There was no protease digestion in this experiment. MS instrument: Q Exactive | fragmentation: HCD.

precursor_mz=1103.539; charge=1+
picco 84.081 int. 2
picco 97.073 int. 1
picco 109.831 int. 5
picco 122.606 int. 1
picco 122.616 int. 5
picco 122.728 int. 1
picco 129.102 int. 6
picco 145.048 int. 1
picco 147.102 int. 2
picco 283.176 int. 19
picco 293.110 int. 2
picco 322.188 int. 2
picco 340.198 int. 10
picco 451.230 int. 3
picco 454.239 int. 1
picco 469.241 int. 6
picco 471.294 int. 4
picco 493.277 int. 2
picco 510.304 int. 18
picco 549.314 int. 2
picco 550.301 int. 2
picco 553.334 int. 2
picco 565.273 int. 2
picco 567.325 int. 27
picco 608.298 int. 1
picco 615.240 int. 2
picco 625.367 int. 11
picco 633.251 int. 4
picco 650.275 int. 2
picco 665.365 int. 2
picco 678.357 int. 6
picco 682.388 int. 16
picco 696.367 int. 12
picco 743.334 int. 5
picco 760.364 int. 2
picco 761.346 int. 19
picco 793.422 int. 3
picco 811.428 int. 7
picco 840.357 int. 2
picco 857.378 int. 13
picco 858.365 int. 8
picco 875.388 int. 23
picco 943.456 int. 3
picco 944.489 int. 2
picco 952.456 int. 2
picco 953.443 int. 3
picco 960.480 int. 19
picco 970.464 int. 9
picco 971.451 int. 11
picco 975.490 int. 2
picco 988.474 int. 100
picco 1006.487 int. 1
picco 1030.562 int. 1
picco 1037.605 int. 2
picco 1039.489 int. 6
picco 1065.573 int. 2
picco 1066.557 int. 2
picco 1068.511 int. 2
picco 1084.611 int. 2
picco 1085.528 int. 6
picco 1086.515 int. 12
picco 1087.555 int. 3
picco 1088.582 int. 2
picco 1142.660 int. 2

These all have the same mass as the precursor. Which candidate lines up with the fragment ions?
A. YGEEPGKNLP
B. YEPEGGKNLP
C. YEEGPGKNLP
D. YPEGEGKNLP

Select C (YEEGPGKNLP). Counting the matched b and y ions gives 6 for A, 7 for B, 9 for C and 5 for D.

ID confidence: 0.99
Peak assignments:
471.29 → y4
625.37 → y6
682.39 → y7
811.43 → y8
293.11 → b2
633.25 → b6
761.35 → b7
875.39 → b8
988.47 → b9
665.37 → y7-NH3
793.42 → y8-H2O
615.24 → b6-H2O
743.33 → b7-H2O
857.38 → b8-H2O
858.37 → b8-NH3
970.46 → b9-H2O
971.45 → b9-NH3
960.48 → a9
1085.53 → parent-H2O
1086.52 → parent-NH3
283.18 → int. PGK
340.20 → int. GPGK
510.30 → int. PGKNL
84.08 → imm K-NH3